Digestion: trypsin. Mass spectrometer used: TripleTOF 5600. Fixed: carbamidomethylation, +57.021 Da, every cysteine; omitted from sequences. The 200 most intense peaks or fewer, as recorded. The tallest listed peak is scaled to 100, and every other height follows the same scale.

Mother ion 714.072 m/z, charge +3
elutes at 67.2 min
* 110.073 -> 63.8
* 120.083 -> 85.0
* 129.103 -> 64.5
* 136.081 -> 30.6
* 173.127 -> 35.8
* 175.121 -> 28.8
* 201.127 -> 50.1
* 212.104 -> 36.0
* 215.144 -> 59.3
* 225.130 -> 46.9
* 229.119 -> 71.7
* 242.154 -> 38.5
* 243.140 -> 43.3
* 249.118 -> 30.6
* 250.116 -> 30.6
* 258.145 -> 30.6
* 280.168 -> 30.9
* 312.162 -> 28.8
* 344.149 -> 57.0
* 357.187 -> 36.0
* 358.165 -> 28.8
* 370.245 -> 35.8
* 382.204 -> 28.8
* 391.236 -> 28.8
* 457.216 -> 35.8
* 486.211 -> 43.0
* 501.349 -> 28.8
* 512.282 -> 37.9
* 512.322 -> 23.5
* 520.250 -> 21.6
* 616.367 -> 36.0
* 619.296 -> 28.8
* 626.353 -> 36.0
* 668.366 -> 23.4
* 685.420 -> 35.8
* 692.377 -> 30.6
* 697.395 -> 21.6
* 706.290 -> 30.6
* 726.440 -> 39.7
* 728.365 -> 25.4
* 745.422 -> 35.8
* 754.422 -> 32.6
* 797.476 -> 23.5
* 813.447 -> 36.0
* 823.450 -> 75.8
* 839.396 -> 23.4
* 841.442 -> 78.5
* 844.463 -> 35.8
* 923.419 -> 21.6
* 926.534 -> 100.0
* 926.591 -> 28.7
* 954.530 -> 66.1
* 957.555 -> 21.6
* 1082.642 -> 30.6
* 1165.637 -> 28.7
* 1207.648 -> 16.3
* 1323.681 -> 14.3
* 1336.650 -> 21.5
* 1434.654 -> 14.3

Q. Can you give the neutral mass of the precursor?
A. In daltons, 2139.194, from (m/z − 1.00728) × 3.

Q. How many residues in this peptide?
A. 18 residues long.

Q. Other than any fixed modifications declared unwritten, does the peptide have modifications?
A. The answer is no.

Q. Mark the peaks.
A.
y4	501.349
y5	616.367
y6	745.422
y7	844.463
y8	957.555
b2	242.154
b6	754.422
b7	841.442
b8	954.530
y1-H2O	129.103
y3-H2O	370.245
b7-H2O	823.450
b10-H2O	1165.637

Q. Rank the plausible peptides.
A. LQNRLESLQTLVEDLQLK
Posterior probability: 0.99

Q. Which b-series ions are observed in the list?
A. b2, b6, b7 and b8.

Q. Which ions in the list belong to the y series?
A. y4, y5, y6, y7 and y8.

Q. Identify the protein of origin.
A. Coiled-coil domain-containing protein 158 (Ccdc158, Q8CDI6), residues 1065 to 1082.

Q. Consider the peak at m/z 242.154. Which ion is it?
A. At m/z 242.154 the ion is b2, which denotes the first 2 residues (LQ), charge 1+.